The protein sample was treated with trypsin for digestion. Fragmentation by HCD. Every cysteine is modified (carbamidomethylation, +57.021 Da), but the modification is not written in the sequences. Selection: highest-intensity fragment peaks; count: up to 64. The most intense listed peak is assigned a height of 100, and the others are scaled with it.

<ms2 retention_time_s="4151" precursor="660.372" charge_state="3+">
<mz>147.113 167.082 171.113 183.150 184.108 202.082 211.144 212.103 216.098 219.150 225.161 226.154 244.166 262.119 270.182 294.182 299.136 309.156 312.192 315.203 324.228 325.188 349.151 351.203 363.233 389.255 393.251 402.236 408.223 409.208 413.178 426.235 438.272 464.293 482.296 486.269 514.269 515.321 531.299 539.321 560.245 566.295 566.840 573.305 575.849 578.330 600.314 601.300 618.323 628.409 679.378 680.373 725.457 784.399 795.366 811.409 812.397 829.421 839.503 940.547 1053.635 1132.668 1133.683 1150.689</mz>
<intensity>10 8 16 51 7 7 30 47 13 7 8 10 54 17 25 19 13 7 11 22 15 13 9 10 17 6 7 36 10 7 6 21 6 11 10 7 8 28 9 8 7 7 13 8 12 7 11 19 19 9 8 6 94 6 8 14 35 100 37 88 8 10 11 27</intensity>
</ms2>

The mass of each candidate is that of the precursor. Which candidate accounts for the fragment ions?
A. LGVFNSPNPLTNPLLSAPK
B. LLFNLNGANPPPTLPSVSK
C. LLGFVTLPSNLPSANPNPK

A, which is LGVFNSPNPLTNPLLSAPK.

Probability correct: 99%
What each peak is: 147.113 is y1, 244.166 is y2, 315.203 is y3, 402.236 is y4, 515.321 is y5, 628.409 is y6, 725.457 is y7, 363.233 is y7++, 839.503 is y8, 940.547 is y9, 1053.635 is y10, 1150.689 is y11, 575.849 is y11++, 171.113 is b2, 270.182 is b3, 531.299 is b5, 618.323 is b6, 829.421 is b8, 226.154 is y2-H2O, 1132.668 is y11-H2O, 566.840 is y11-H2O++, 514.269 is b5-NH3, 600.314 is b6-H2O, 601.300 is b6-NH3, 811.409 is b8-H2O, 812.397 is b8-NH3, 183.150 is internal PL-CO, 184.108 is internal PN-CO, 202.082 is internal NS, 211.144 is internal PL, 212.103 is internal PN, 216.098 is internal TN, 262.119 is internal FN, 294.182 is internal PLT-H2O, 299.136 is internal NSP, 309.156 is internal PNP, 312.192 is internal PLT, 324.228 is internal PLL, 325.188 is internal NPL, 349.151 is internal FNS, 413.178 is internal NSPN, 426.235 is internal NPLT, 438.272 is internal NPLL, 482.296 is internal PLLSA